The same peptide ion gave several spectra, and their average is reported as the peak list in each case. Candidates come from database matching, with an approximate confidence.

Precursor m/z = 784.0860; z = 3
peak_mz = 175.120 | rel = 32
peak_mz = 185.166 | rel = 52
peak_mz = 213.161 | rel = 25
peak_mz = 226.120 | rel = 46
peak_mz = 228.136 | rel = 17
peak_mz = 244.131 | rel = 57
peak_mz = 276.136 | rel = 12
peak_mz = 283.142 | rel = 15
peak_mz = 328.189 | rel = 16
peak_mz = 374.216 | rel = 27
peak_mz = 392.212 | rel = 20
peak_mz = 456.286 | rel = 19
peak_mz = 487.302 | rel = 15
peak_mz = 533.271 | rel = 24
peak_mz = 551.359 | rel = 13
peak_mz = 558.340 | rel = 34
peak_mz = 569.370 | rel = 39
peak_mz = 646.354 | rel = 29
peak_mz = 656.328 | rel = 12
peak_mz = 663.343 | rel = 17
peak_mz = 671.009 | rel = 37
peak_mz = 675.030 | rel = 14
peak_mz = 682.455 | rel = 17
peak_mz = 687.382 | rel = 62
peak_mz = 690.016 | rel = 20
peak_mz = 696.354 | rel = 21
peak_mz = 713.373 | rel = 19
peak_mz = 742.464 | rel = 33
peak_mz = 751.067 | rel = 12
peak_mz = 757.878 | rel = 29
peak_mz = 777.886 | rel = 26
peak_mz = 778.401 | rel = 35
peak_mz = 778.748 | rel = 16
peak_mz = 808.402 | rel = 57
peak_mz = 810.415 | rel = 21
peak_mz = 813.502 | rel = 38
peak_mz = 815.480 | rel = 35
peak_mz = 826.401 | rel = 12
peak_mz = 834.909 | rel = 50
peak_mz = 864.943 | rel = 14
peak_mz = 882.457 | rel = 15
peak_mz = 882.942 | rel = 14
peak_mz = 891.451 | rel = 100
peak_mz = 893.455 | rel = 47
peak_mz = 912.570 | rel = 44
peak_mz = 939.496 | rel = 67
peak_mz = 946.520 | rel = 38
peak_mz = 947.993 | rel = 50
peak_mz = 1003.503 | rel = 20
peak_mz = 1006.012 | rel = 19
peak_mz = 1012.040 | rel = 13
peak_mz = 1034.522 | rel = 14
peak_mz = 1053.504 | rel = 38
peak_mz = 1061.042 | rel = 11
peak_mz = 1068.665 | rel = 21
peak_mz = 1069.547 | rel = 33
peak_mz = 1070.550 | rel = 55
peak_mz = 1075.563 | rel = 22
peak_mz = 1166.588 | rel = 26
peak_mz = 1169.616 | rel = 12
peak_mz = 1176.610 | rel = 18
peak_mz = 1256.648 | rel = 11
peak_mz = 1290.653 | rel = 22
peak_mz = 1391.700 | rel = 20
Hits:
- VLDKILNYTNTEMKEAIAQR (prob. 0.99)
Modifications: none | Calculated monoisotopic mass: 2349.2362 Da | Cleavages seen: 18 of 19 | Stretches of unproven order: A18-Q19
Peak assignments:
175.120 → y1
185.166 → a2
213.161 → b2
228.136 → internal-LN
244.131 → internal-DK
328.189 → b3
374.216 → y3
456.286 → b4
487.302 → y4
551.359 → b5-H2O
558.340 → y5
569.370 → b5
675.030 → y17+++
682.455 → b6
687.382 → y6
696.354 → y12++
713.373 → y18+++
751.067 → y19+++
777.886 → y13++
815.480 → y7
826.401 → y14-NH3++
834.909 → y14++
882.942 → y15-NH3++
891.451 → y15++
946.520 → y8
947.993 → y16++
1012.040 → y17++
1061.042 → y18-NH3++
1069.547 → y18++
1075.563 → y9
1176.610 → y10
1290.653 → y11
1391.700 → y12

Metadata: Species: Escherichia coli. Fragmentation = HCD.